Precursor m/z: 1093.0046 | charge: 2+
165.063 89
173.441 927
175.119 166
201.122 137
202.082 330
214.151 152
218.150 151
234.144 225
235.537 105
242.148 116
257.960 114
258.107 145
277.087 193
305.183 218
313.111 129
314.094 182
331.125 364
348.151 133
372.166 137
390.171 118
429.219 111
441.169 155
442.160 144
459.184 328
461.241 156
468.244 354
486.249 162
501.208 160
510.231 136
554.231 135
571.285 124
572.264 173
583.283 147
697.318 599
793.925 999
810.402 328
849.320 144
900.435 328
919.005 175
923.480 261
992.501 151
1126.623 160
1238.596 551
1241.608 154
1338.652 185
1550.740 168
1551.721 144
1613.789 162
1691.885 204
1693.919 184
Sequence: NSEQIM[+15.9949]EVGEELINDYASK [0.99]
Modified residues: oxidation on M6
Formula: C91H145N23O37S
Mass error: +2.5 ppm
Explained intensity: 41%
Bond coverage: 12 of 18
Protein: ER membrane protein complex subunit 2 (Emc2, Q9CRD2)
Organism: Mus musculus
Measured neutral mass: 2183.995 Da
Labelled peaks: 202.08 = b2, 234.14 = y2, 305.18 = y3, 313.11 = b3-H2O, 314.09 = b3-NH3, 331.13 = b3, 390.17 = IM[+15.9949]E internal, 441.17 = b4-H2O, 442.16 = b4-NH3, 459.18 = b4, 468.24 = y4, 572.26 = b5, 583.28 = y5, 697.32 = y6, 810.40 = y7, 923.48 = y8, 1238.60 = y11

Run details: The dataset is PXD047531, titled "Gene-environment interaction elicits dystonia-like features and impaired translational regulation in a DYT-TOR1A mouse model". The biological source of the sample is Mus musculus. Tissue lysed in RIPA buffer, acetone precipitated, reduced and alkylated, separated by SDS-PAGE, each lane cut into 15 slices and digested in-gel with trypsin; nanoLC-MS/MS on Orbitrap Fusion, 30 min C18 gradient, HCD, data-dependent label-free acquisition. Conditions of this sample: material: cerebral cortex; treatment: naive (no nerve injury); fraction: 5. The protein sample was treated with trypsin for digestion. Fragment spectra were generated by HCD and measured on Orbitrap Fusion.